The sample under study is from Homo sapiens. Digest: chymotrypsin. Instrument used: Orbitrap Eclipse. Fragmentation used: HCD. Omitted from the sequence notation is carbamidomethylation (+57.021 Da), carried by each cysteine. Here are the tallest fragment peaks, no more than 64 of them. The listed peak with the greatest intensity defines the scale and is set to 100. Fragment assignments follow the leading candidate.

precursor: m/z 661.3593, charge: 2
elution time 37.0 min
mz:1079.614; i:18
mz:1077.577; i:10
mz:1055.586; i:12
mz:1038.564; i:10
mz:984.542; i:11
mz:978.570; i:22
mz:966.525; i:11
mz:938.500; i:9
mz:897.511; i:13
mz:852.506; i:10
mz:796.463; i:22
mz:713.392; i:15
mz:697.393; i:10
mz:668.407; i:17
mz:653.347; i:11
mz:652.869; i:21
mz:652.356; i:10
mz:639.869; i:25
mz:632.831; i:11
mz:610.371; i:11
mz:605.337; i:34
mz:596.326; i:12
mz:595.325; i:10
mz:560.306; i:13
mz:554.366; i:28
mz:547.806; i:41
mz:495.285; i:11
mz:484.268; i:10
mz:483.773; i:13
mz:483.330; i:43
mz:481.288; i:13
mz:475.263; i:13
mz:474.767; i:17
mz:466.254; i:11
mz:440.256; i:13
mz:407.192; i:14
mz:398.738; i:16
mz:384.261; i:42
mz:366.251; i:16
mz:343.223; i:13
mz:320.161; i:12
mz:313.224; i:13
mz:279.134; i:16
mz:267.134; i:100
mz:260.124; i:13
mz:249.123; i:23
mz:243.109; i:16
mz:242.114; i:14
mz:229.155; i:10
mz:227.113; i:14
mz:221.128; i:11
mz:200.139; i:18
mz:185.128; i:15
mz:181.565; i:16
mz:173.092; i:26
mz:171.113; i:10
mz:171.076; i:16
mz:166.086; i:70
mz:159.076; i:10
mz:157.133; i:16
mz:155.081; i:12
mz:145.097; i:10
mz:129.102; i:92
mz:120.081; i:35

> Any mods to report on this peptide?
No.

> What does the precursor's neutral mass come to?
1320.704 Da, found by subtracting 1.00728 from the m/z and multiplying the difference by 2.

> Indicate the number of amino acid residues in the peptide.
Residue count: 13.

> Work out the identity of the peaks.
| m/z | ion |
|---|---|
| 166.086 | y1 |
| 267.134 | y2 |
| 185.128 | b2 |
| 313.224 | b3 |
| 384.261 | b4 |
| 483.330 | b5 |
| 554.366 | b6 |
| 668.407 | b7 |
| 796.463 | b8 |
| 398.738 | b8^2 |
| 897.511 | b9 |
| 984.542 | b10 |
| 1055.586 | b11 |
| 249.123 | y2-H2O |
| 320.161 | y3-H2O |
| 407.192 | y4-H2O |
| 366.251 | b4-H2O |
| 440.256 | b9-H2O^2 |
| 483.773 | b10-H2O^2 |
| 484.268 | b10-NH3^2 |
| 1038.564 | b11-NH3 |
| 157.133 | a2 |
| 652.356 | p-H2O^2 |
| 145.097 | internal-AT-CO |
| 155.081 | internal-AT-H2O |
| 159.076 | internal-SA |
| 171.113 | internal-AV |
| 173.092 | internal-AT |
| 200.139 | internal-AK |
| 242.114 | internal-TSA-H2O |
| 243.109 | internal-NQ |
| 260.124 | internal-TSA |
| 120.081 | imm F |

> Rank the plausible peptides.
LAKAVANQTSATF
Estimated confidence: confident

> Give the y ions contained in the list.
y1 and y2.

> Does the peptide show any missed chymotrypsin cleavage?
The chain stayed uncut after L1, which makes 1.